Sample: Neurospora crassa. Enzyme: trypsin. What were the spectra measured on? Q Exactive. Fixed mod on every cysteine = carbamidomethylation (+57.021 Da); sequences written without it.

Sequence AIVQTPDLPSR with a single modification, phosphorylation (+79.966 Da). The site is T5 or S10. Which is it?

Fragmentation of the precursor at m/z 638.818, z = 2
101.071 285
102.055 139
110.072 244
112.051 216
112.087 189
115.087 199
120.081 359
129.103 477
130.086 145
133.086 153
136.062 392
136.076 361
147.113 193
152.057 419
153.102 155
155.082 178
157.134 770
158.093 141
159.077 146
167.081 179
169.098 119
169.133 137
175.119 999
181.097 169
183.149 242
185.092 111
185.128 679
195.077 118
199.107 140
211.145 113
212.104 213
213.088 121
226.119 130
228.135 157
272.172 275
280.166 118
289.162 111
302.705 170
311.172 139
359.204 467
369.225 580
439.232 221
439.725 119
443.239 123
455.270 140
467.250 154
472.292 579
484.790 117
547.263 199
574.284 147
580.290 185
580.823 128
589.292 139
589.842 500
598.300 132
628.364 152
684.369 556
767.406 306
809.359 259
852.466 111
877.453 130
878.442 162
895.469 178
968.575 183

The observation of y3 at 359.204, y4 at 472.292 and y6 at 684.369 is consistent with T5 and inconsistent with S10. T5 carries the modification: AIVQT(+79.97)PDLPSR.

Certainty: very strong
Annotated peaks:
101.071	Q immonium
112.087	R-NH3 immonium
157.134	a2
158.093	y1-NH3
175.119	y1
185.128	b2
359.204	y3
472.292	y4
684.369	y6
767.406	y7-H3PO4
895.469	y8-H3PO4